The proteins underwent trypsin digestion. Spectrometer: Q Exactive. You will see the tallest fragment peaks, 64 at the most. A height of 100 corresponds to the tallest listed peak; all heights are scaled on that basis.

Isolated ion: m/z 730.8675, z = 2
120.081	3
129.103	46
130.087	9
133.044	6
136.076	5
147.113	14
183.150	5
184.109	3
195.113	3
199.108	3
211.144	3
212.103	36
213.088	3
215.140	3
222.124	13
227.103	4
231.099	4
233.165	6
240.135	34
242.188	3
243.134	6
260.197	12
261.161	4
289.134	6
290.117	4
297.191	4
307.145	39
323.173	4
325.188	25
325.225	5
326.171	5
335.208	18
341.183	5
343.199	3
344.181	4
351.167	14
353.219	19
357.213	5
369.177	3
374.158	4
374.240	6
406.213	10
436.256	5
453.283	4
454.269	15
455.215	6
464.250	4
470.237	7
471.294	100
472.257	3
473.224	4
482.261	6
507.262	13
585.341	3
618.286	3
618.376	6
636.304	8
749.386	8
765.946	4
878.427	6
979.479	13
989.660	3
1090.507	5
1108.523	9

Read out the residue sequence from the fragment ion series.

For the precursor at m/z 730.8675 in charge state 2+, the neutral mass is 1459.720 Da.

y series, read from the C-terminus, beginning at water plus a proton (19.018):
y1 147.113: +128.095 = K
y2 307.145: +160.032 = C(+57.02)
y3 406.213: +99.068 = V
y4 507.262: +101.049 = T
y5 636.304: +129.042 = E
y6 749.386: +113.082 = L/I
y7 878.427: +129.041 = E
y8 979.479: +101.052 = T
y9 1108.523: +129.044 = E
Taking the last y ion from MH+ leaves 352.20 = unidentified residues

The b series goes from the N-terminus, and its starting value is a proton (1.007):
b? 240.135: +239.128 = unidentified residues
b? 353.219: +113.084 = L/I
b? 482.261: +129.042 = E

Result: [gap 239.128]LETELETVC[Carbamidomethyl]K, incomplete where a mass is shown. Mass does not tell L from I, so L stands for either.

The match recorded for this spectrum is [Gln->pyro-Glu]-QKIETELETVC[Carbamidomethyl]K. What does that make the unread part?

[Gln->pyro-Glu]-QK weighs 239.127, for the gap of 239.128.
Peptide mass: 1459.723 Da (calculated).

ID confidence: 0.99
Peaks accounted for:
129.103: y1-H2O+
307.145: y2+
240.135: b2+
353.219: b3+
335.208: b3-H2O+
454.269: a4+
147.113: y1+
507.262: y4+
979.479: y8+
222.124: b2-H2O+
406.213: y3+
1108.523: y9+
130.087: y1-NH3+
749.386: y6+
636.304: y5+
482.261: b4+
878.427: y7+
133.044: imm C(cam)
289.134: y2-H2O+
326.171: int(IET-H2O)
325.225: a3+
1090.507: y9-H2O+
290.117: y2-NH3+
473.224: int(IETE)
344.181: int(IET)
464.250: b4-H2O+